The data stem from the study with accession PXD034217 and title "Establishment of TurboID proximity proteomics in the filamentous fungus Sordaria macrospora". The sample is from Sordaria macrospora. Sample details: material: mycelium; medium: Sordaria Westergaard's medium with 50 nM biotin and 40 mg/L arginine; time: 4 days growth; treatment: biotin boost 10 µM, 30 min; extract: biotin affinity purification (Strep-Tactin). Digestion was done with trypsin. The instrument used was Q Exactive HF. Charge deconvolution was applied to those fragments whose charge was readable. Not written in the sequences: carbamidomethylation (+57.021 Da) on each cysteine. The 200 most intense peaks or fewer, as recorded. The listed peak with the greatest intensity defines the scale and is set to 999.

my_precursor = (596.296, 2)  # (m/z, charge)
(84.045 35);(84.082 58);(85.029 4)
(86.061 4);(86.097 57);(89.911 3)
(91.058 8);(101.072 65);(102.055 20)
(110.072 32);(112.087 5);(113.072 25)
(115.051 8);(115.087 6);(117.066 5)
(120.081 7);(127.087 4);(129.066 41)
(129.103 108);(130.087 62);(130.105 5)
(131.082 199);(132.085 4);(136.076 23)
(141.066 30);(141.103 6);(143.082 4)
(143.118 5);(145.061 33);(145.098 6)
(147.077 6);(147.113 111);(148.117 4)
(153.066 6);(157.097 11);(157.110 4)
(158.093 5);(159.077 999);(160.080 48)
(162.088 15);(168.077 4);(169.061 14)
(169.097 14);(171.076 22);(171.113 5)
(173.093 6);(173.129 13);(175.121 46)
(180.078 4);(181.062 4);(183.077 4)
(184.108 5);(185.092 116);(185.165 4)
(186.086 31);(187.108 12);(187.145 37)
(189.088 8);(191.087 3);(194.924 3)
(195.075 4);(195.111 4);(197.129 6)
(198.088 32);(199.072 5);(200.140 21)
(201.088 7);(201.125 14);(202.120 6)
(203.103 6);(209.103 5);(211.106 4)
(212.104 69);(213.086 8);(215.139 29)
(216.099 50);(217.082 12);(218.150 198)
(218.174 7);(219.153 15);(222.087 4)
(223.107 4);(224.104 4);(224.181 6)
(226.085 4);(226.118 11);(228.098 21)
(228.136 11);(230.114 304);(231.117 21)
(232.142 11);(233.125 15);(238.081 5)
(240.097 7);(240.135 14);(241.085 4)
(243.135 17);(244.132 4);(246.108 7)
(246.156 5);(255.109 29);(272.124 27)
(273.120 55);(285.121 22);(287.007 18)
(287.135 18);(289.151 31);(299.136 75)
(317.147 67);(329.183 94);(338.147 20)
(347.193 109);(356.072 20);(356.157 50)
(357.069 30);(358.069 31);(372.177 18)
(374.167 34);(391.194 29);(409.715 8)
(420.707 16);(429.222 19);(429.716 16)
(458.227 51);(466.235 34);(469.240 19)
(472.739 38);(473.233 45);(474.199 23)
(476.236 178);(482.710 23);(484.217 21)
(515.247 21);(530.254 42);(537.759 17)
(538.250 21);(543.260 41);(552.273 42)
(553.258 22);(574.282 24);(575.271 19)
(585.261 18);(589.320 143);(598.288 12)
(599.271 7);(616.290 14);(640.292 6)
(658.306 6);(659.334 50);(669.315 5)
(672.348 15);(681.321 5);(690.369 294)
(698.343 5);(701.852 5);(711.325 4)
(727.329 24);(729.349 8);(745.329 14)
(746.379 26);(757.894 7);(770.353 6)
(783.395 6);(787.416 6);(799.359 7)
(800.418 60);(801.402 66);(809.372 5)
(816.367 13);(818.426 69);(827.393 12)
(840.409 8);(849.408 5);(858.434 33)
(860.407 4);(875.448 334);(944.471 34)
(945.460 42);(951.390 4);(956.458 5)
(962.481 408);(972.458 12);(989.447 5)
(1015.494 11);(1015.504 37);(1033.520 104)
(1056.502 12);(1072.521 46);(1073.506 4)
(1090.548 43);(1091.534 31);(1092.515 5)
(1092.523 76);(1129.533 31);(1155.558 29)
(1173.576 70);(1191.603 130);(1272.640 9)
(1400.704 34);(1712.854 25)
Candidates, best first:
1) TGASGQTLEEAK (firm, 99%)
Molecular formula: C48H82N14O21
Matched intensity: 73%
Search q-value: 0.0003
Protein match: Kinesin-like protein (SMACR_04781, A0A8S9A8R2)
Protein positions: 242-253
Interpreted peaks: 147.113 (y1), 218.150 (y2), 347.193 (y3), 476.236 (y4), 589.320 (y5), 690.369 (y6), 818.426 (y7), 409.715 (y7²⁺), 875.448 (y8), 962.481 (y9), 1033.520 (y10), 1090.548 (y11), 159.077 (b2), 230.114 (b3), 317.147 (b4), 374.167 (b5), 129.103 (y1-H2O), 130.087 (y1-NH3), 200.140 (y2-H2O), 201.125 (y2-NH3), 329.183 (y3-H2O), 458.227 (y4-H2O), 800.418 (y7-H2O), 801.402 (y7-NH3), 429.222 (y8-H2O²⁺), 429.716 (y8-NH3²⁺), 944.471 (y9-H2O), 945.460 (y9-NH3), 472.739 (y9-H2O²⁺), 473.233 (y9-NH3²⁺), 1015.504 (y10-H2O), 1072.521 (y11-H2O), 1073.506 (y11-NH3), 141.066 (b2-H2O), 212.104 (b3-H2O), 299.136 (b4-H2O), 356.157 (b5-H2O), 484.217 (b6-H2O), 585.261 (b7-H2O), 698.343 (b8-H2O), 827.393 (b9-H2O), 131.082 (a2), 202.120 (a3), 289.151 (a4), 117.066 (internal SG-CO), 129.066 (internal GA), 145.061 (internal SG), 158.093 (internal GQ-CO), 173.093 (internal EA-CO), 183.077 (internal EA-H2O), 186.086 (internal GQ), 187.145 (internal TL-CO), 197.129 (internal TL-H2O), 198.088 (internal GAS-H2O), 201.088 (internal EA), 215.139 (internal TL), 216.099 (internal GAS), 243.135 (internal LE), 255.109 (internal SGQ-H2O), 273.120 (internal SGQ), 287.135 (internal GQT), 372.177 (internal LEE), 84.045 (imm. E-H2O), 84.082 (imm. K-NH3), 86.097 (imm. L/I), 101.072 (imm. Q), 102.055 (imm. E), 130.105 (y1-H2O+i), 132.085 (a2+i), 148.117 (y1+i), 160.080 (b2+i), 219.153 (y2+i), 231.117 (b3+i)